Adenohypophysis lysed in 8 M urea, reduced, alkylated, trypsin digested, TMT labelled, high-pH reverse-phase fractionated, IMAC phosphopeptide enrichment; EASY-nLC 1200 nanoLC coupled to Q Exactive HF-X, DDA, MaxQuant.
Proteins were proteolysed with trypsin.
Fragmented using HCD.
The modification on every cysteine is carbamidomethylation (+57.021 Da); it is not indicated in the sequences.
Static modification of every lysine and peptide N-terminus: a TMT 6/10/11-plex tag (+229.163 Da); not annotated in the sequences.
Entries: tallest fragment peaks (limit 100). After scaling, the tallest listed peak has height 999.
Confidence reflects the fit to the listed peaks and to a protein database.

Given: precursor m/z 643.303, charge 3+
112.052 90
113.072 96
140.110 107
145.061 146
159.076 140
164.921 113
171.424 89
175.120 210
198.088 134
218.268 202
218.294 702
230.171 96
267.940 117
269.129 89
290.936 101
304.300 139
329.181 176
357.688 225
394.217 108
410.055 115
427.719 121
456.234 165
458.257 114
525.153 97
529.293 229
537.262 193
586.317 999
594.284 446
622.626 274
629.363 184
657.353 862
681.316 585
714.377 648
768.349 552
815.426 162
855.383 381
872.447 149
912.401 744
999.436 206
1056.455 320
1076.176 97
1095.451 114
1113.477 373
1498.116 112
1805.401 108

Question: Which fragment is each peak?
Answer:
175.120: y1 +R
537.262: y5
594.284: y6 +G
681.316: y7 +S
768.349: y8 +S
855.383: y9 +S
912.401: y10 +G
999.436: y11 +S
1056.455: y12 +G
1113.477: y13 +G
458.257: b4
529.293: b5 +A
586.317: b6 +G
657.353: b7 +A
714.377: b8 +G
815.426: b9 +T
872.447: b10 +G
145.061: internal GS
159.076: internal GT
230.171: whole tag

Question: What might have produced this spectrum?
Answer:
1) GGGGAGAGTGGSGSSSGSSTSR 0.99

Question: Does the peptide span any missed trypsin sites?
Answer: None were missed.

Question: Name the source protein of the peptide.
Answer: 1-phosphatidylinositol 4-kinase (Pi4ka, A0A140TAJ5), residues 8 to 29.